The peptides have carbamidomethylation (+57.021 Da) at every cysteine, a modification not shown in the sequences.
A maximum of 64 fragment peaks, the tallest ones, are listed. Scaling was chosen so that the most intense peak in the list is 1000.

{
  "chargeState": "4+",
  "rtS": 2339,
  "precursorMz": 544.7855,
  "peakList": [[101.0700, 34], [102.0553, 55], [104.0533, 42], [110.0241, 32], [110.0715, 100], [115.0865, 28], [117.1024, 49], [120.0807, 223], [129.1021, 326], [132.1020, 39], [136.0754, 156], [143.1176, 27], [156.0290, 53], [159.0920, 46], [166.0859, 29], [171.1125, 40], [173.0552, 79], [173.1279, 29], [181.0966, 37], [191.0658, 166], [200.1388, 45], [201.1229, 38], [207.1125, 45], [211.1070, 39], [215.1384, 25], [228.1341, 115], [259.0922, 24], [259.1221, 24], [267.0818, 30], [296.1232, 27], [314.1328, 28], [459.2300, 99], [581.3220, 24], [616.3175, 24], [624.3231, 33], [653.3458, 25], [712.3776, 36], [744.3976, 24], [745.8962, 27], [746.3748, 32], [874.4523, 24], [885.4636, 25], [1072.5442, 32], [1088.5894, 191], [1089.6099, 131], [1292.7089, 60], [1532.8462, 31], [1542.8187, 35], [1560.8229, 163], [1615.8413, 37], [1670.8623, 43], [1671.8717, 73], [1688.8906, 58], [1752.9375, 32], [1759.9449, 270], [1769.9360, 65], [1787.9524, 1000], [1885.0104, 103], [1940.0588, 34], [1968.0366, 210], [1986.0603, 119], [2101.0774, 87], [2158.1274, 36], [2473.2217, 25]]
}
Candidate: VQAKSWTLKKHFEGFPTDG
Reliability: highly likely, 90%
Modified residues: none
Elemental formula: C101H150N26O28
Cleavages seen: 5 of 18
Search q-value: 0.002
Protein match: Prostaglandin reductase 1 (Ptgr1, Q91YR9)
Species: Mus musculus
Order not fixed by the main ion series: V1-Q2, A3-F15
Explained peaks: 101.0700: immonium Q | 102.0553: immonium E | 110.0715: immonium H | 120.0807: immonium F | 159.0920: immonium W | 173.0552: y2-H2O | 191.0658: y2 | 200.1388: a2 | 211.1070: b2-NH3 | 215.1384: internal-TL | 228.1341: b2 | 296.1232: internal-PTD-H2O | 314.1328: internal-PTD | 1769.9360: b15-H2O | 1787.9524: b15 | 1885.0104: b16 | 1968.0366: b17-H2O | 1986.0603: b17 | 2101.0774: b18

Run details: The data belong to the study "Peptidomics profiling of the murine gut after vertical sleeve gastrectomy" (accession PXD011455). In terms of species, the sample is from Mus musculus. The study asks whether raised plasma GLP-1 and PYY after bariatric surgery come from changes in gut hormone production. Peptides were profiled in stomach, intestinal regions and pancreas of mice after vertical sleeve gastrectomy or sham surgery. Sample details: extract: 80% acetonitrile supernatant, HLB solid phase extraction, reduced and alkylated peptides. Digestion: none; peptides measured without protease treatment. The mass spectrometer used for acquisition was Q Exactive.